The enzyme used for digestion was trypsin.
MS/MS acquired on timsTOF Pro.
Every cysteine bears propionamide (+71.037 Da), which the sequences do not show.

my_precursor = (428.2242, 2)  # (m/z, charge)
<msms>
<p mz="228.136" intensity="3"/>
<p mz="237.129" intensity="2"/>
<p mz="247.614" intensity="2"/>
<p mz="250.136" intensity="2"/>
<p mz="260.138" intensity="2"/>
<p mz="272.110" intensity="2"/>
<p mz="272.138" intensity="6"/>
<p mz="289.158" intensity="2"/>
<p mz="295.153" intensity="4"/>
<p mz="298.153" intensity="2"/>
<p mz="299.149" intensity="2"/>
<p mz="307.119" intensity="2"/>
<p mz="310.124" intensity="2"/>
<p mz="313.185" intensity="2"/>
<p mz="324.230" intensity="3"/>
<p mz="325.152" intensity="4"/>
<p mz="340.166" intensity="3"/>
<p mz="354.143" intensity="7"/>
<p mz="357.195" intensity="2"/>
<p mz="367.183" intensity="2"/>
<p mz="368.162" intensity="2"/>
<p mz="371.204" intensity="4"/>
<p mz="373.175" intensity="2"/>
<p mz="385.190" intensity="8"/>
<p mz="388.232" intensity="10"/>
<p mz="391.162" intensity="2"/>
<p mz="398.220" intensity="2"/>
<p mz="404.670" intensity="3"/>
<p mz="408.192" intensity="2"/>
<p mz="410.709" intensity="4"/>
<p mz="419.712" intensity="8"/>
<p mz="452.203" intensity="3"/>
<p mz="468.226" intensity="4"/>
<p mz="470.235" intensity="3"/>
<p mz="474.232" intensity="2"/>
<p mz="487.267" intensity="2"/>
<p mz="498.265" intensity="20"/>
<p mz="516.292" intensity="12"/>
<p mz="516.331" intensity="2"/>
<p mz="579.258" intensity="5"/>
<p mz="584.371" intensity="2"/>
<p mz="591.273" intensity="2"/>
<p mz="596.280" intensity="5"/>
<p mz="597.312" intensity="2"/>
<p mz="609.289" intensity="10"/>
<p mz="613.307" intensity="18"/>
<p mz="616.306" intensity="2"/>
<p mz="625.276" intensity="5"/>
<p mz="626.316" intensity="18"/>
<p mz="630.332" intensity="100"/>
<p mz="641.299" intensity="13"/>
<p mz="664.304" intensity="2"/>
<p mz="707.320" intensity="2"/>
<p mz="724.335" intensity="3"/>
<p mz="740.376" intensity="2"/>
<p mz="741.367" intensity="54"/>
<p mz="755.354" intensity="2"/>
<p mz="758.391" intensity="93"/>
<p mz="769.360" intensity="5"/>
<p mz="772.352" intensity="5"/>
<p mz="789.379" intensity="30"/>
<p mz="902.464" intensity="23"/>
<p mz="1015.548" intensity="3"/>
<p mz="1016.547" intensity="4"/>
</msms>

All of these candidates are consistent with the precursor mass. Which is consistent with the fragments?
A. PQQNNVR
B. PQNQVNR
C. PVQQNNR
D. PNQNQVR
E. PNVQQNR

Answer: B, PQNQVNR.

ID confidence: 99%
Fragment annotation:
y2 289.158
y3 388.232
y4 516.292
y5 630.332
y6 758.391
b3 340.166
b4 468.226
y2-NH3 272.138
y3-NH3 371.204
y4-NH3²⁺ 250.136
y5-NH3 613.307
y6-NH3 741.367
b6-NH3 664.304
prec-NH3²⁺ 419.712
int(QV) 228.136
int(QNQV) 470.235